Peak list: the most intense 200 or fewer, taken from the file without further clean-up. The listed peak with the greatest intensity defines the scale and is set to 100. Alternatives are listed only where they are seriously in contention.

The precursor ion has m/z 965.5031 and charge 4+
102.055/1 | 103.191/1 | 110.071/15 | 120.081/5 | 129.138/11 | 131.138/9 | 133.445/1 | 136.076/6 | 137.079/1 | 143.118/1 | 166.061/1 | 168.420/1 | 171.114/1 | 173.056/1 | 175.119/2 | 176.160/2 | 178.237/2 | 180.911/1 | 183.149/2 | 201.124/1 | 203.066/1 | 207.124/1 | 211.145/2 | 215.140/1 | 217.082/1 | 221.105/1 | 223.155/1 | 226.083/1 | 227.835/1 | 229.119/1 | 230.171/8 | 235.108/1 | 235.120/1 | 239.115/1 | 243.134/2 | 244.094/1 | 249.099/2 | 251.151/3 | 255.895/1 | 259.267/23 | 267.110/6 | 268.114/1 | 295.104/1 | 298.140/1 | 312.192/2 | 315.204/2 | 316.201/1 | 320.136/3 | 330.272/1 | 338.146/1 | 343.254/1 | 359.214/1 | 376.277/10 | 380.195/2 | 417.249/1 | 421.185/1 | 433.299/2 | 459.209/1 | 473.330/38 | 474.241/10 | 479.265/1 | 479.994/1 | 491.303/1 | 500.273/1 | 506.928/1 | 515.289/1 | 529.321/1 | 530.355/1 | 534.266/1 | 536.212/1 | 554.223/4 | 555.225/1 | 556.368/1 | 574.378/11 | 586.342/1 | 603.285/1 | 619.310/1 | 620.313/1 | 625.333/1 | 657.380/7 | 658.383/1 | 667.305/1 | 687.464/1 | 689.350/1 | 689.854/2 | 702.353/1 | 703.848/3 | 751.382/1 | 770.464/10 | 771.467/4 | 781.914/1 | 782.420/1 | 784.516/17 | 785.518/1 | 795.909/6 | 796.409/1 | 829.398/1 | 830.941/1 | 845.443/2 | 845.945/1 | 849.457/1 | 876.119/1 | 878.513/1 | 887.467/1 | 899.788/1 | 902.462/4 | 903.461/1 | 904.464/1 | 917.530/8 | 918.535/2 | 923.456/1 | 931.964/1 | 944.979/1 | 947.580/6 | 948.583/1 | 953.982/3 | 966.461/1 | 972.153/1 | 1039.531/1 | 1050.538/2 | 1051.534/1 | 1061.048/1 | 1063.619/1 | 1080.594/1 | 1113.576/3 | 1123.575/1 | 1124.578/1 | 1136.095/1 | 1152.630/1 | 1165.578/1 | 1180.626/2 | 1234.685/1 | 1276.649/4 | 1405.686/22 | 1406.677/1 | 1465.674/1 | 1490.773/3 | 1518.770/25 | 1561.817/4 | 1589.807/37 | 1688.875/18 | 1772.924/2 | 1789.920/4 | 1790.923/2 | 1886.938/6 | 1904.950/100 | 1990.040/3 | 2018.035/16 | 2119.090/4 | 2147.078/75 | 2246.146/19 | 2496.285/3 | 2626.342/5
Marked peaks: 376.277 is y1+ +K(+229.16), 473.330 is y2+ +P, 574.378 is y3+ +T, 687.464 is y4+ +I, 784.516 is y5+ +P, 947.580 is y6+ +Y, 1234.685 is y9+ +ATD, 359.214 is b1+ +(+229.16)-E, 474.241 is b2+ +D, 603.285 is b3+ +E, 380.195 is b4++ +R, 1113.576 is b8+, 1276.649 is b9+ +Y, 1405.686 is b10+ +E, 1518.770 is b11+ +L, 1589.807 is b12+ +A, 1688.875 is b13+ +V, 1789.920 is b14+ +T, 1904.950 is b15+ +D, 2018.035 is b16+ +I, 2147.078 is b17+ +E, 2246.146 is b18+ +V, 1123.575 is b18++, 2496.285 is b20+ +IH, 556.368 is y3-H2O+, 829.398 is b5-NH3+, 1039.531 is b7-NH3+, 751.382 is b11-NH3++, 1886.938 is b15-H2O+, 1490.773 is a11+, 1561.817 is a12+, 1990.040 is a16+, 2119.090 is a17+, 143.118 is int. LG-CO, 171.114 is int. LG, 183.149 is int. PL-CO, 201.124 is int. VT, 211.145 is int. PL, 215.140 is int. IT, 217.082 is int. TD, 223.155 is int. IH-CO, 229.119 is int. DI, 239.115 is int. HE-CO, 243.134 is int. EL, 249.099 is int. HE-H2O, 251.151 is int. IH, 267.110 is int. HE, 312.192 is int. PIT, 320.136 is int. HEA-H2O, 338.146 is int. HEA, 459.209 is int. TDIE, 479.265 is int. EVIH, 102.055 is imm(E), 110.071 is imm(H), 136.076 is imm(Y), 230.171 is tag ion, 129.138 is reporter, 131.138 is reporter, 137.079 is imm(Y) M+1, 268.114 is int. HE M+1, 785.518 is y5+ M+1, 948.583 is y6+ M+1, 1406.677 is b10+ M+1, 1790.923 is b14+ M+1
Candidate sequences:
1. (+229.16)-EDERSPLGYELAVTDIEVIHEATDYPITPK(+229.16)	0.99
Mods: a TMT 6/10/11-plex tag on the N-terminus and a TMT 6/10/11-plex tag on K30 | Theoretical neutral mass: 3857.9981 Da | Precursor mass error: -3.8 ppm | Bonds covered: 23 of 29 | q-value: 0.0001 | Species: Bacillus subtilis | Neutral mass: 3857.983 Da | Order not fixed by the main ion series: S5-G8, I19-H20, A22-D24
Further peaks fit a co-eluting peptide: (+229.16)-LADGAIFYAVDDDANFSLM(+15.99)SDLER, 3+, precursor 965.13. Ions: 175.119 is y1+, 417.249 is y3+, 529.321 is b3+, 586.342 is b4+, 619.310 is y5+, 657.380 is b5+, 770.464 is b6+, 917.530 is b7+, 966.461 is y8+, 1080.594 is b8+

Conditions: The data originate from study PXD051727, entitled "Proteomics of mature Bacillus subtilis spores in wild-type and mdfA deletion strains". Source organism: Bacillus subtilis PY79. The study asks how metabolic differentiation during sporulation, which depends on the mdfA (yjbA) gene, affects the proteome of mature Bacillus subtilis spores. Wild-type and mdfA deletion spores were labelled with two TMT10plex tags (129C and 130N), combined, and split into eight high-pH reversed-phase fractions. Sample details: strain: PY79; material: mature spores; extract: high pH reversed-phase peptide fraction; fraction: 3. The protease here was trypsin. Instrument = Orbitrap Fusion.